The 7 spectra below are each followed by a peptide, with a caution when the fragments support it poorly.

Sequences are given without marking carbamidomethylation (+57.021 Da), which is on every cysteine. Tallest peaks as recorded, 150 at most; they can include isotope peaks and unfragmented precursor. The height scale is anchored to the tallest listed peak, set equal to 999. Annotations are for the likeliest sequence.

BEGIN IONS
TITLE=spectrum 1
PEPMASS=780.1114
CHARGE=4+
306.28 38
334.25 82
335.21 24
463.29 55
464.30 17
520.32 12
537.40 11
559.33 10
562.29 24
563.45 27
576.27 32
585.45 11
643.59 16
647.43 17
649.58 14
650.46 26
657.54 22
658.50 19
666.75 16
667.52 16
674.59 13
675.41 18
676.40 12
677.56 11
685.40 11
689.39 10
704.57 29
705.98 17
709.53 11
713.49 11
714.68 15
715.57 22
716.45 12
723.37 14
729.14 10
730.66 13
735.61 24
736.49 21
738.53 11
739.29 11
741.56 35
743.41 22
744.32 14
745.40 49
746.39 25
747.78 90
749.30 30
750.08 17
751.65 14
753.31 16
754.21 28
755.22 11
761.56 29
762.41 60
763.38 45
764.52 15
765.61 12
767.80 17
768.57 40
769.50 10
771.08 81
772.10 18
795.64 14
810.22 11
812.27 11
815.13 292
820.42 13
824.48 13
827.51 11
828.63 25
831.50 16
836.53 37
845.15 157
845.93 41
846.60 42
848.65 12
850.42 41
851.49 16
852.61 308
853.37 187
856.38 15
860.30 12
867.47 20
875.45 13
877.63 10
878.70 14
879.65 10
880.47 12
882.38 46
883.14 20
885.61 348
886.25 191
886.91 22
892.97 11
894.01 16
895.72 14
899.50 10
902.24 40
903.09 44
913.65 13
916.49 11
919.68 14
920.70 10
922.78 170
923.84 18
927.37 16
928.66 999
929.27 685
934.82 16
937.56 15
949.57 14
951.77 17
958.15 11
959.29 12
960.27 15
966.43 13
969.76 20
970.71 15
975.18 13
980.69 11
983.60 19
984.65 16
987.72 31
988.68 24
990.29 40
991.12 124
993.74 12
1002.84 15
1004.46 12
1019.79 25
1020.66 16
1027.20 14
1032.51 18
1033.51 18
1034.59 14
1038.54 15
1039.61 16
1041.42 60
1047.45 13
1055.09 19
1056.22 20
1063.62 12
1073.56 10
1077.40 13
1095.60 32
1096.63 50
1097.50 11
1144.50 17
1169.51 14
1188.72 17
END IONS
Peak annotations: 306.28 a2, 334.25 b2, 463.29 b3, 464.30 b3 13C, 562.29 b4, 747.78 y20³⁺, 762.41 b6, 815.13 y22³⁺, 845.15 y15²⁺, 852.61 y23³⁺, 885.61 y24³⁺, 928.66 y25³⁺, 987.72 y18²⁺
Best hit: FWEVISDEHGIDPTGTYHGDSDLQLER selected as M+1 (90%)

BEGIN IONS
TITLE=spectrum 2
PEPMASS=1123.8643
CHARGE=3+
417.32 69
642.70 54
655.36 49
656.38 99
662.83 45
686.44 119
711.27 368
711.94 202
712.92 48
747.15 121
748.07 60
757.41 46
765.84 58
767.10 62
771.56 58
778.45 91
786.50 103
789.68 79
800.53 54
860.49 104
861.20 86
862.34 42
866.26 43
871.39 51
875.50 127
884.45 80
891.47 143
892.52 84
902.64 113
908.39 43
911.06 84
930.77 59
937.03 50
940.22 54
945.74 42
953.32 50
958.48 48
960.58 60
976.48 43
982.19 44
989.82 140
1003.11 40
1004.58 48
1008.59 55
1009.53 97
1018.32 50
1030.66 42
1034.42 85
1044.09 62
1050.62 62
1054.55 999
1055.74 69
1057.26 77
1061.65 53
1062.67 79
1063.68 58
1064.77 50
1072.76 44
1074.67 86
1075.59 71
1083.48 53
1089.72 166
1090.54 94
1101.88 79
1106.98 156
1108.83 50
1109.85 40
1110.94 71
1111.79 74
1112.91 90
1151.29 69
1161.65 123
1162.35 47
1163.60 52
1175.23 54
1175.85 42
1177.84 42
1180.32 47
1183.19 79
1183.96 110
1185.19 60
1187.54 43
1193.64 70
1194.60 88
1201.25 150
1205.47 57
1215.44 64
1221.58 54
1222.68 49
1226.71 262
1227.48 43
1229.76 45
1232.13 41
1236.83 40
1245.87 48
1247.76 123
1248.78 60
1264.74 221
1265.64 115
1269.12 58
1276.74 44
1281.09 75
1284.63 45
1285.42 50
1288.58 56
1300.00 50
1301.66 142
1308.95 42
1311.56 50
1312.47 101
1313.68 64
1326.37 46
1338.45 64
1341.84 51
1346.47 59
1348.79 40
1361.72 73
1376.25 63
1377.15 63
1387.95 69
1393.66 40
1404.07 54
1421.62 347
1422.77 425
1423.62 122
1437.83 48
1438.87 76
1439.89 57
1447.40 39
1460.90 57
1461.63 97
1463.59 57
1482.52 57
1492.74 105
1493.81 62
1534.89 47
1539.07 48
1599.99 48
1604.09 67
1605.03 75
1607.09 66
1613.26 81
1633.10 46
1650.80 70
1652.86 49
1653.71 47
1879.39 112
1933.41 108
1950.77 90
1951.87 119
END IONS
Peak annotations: none
Best hit: unknown

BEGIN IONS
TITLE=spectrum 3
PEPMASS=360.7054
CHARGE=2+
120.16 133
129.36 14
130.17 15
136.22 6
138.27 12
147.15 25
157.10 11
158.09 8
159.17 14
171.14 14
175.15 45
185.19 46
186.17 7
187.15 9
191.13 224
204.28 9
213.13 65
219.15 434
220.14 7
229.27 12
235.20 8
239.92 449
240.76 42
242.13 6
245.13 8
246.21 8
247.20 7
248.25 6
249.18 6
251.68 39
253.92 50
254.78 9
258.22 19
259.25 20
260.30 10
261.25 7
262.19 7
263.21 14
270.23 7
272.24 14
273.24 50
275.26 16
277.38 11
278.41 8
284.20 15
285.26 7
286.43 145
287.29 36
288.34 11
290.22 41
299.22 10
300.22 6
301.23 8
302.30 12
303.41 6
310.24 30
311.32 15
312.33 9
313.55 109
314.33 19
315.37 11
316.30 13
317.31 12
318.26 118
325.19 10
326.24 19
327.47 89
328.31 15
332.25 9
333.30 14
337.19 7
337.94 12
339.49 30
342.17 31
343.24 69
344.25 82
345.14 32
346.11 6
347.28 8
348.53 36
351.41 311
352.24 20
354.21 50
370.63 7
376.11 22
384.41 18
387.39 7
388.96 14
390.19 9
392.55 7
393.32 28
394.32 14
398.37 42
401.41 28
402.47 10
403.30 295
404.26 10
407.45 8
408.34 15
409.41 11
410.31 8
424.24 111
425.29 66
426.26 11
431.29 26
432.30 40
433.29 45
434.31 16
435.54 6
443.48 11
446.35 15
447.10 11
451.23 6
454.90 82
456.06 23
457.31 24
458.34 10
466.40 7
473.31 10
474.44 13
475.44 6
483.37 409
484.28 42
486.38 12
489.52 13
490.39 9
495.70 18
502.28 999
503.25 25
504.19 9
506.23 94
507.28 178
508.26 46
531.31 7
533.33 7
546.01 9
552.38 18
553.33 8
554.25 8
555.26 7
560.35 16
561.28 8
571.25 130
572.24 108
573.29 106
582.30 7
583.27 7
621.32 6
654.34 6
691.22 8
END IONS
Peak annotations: none
Best hit: unknown

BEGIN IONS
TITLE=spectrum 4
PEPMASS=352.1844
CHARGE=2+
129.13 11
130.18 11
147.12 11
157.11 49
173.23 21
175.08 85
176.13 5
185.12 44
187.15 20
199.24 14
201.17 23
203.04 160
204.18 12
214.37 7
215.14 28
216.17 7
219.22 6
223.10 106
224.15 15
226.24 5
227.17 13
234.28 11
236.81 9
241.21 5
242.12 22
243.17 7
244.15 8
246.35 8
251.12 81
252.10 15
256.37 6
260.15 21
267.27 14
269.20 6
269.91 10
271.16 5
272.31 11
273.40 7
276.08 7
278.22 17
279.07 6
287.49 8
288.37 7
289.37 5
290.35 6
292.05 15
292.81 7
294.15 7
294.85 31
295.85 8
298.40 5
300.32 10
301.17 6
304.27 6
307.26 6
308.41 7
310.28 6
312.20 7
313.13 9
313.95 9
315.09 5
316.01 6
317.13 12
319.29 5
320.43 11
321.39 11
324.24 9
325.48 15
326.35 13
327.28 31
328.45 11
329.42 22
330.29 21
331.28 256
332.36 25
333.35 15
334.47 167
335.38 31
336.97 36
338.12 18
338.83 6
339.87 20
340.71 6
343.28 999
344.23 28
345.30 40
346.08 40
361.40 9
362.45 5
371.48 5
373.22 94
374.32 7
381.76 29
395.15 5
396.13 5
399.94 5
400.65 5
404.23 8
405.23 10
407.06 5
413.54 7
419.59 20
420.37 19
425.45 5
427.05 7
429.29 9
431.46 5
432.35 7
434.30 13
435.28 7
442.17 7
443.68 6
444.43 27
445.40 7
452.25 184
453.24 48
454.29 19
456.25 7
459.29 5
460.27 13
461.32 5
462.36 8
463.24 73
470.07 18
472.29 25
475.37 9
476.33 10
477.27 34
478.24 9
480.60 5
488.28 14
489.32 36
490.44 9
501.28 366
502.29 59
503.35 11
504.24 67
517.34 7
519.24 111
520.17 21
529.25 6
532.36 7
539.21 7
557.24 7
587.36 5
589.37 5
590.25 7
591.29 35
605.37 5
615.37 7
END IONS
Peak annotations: 175.08 a2, 185.12 b2-H2O, 203.04 b2, 223.10 y4²⁺, 242.12 b3-H2O, 251.12 y5²⁺, 260.15 b3, 331.28 y3, 343.28 p-H2O²⁺, 373.22 b4, 374.32 b4 13C, 444.43 y4, 445.40 y4 13C, 452.25 b5-H2O, 453.24 b5-H2O 13C, 501.28 y5, 502.29 y5 13C
Best hit: DSGLPSK (90%)

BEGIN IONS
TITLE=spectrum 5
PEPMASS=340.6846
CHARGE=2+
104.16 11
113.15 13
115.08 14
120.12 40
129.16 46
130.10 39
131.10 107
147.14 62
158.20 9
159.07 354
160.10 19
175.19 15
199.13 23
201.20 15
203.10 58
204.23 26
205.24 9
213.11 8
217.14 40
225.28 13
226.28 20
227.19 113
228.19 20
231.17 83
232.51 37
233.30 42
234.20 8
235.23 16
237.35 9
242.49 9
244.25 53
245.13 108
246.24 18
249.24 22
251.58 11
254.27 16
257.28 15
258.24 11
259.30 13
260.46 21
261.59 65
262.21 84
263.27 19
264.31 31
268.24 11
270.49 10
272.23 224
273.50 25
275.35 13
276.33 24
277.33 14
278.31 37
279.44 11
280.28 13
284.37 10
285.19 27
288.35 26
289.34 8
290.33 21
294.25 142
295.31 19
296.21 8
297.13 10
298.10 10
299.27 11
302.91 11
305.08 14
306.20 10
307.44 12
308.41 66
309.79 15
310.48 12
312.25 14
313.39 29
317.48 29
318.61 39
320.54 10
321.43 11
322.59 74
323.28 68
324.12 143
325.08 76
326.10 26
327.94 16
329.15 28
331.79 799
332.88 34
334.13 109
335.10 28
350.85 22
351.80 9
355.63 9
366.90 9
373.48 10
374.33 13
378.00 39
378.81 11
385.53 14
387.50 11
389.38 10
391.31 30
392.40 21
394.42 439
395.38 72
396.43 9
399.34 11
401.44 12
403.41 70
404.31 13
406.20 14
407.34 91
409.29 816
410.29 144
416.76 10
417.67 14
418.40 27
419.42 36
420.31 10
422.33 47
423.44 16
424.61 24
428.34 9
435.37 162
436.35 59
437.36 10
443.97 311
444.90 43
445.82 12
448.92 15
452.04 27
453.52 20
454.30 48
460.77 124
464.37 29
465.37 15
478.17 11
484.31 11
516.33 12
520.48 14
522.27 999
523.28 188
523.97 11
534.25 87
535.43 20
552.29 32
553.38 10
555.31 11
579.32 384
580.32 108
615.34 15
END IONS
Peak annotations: none
Best hit: unidentified

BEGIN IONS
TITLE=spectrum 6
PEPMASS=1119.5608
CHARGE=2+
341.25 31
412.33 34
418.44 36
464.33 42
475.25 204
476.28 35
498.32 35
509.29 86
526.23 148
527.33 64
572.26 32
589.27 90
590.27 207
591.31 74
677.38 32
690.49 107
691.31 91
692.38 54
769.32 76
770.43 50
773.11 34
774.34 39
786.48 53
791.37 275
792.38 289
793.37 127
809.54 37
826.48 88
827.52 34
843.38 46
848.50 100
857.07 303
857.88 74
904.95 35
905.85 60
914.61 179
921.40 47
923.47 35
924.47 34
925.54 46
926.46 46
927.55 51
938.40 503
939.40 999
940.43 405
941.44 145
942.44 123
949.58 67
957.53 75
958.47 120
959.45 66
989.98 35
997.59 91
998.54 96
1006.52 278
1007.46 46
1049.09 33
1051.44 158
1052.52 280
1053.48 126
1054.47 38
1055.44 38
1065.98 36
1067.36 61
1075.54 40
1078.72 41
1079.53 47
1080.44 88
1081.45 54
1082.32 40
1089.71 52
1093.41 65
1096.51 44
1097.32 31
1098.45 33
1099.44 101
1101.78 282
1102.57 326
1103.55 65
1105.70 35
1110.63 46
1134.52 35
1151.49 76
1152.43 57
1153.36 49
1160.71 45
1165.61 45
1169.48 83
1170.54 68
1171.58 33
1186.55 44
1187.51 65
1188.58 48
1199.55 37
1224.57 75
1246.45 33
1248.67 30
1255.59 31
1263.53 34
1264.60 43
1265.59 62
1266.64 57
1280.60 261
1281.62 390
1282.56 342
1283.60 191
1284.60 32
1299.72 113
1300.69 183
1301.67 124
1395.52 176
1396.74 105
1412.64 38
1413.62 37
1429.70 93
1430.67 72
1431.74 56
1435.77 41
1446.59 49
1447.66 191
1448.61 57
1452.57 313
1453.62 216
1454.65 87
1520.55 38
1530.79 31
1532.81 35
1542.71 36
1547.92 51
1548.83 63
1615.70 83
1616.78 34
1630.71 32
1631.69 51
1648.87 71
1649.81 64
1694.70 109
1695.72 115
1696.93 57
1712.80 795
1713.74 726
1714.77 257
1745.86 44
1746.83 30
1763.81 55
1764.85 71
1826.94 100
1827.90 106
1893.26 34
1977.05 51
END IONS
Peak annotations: none
Best hit: not identified

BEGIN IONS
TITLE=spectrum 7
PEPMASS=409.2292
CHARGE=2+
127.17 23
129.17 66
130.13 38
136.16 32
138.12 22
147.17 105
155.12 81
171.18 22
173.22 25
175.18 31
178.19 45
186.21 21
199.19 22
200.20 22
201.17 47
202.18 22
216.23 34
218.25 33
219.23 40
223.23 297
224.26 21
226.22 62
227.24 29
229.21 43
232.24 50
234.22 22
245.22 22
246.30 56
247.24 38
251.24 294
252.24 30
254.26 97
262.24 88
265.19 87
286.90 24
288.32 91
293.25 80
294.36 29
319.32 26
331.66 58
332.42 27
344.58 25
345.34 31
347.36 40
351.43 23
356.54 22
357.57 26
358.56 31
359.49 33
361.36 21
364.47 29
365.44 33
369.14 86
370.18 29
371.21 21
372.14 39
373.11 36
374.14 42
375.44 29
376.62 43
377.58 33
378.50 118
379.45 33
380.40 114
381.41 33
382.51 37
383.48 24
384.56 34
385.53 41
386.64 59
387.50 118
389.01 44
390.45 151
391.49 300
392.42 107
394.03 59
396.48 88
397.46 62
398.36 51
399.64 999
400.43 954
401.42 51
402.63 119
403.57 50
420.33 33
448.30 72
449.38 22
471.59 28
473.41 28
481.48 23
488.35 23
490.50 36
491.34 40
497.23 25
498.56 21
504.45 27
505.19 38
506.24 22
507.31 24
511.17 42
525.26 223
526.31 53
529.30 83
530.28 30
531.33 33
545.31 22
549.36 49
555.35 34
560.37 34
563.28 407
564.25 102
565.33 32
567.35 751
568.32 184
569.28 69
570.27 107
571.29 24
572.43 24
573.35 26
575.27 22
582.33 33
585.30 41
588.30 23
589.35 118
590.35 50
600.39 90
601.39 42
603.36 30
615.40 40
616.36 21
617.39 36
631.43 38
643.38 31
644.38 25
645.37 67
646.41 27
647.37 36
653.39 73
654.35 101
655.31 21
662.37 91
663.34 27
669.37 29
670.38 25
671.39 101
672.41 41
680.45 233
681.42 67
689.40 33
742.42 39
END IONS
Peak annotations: 147.17 y1, 218.25 y2, 223.23 a2, 251.24 b2, 319.32 y3, 420.33 y4, 567.35 y5, 568.32 y5 13C, 582.33 b5-H2O, 600.39 b5, 601.39 b5 13C, 653.39 b6-H2O, 671.39 b6, 672.41 b6 13C, 680.45 y6, 681.42 y6 13C
Best hit: HIFTTAK (50%) or other (50%)

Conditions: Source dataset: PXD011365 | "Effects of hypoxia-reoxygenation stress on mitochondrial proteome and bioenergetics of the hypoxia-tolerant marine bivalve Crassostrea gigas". Material from Magallana gigas was analysed. Protease: trypsin. Fragment tolerance: 0.5 m/z.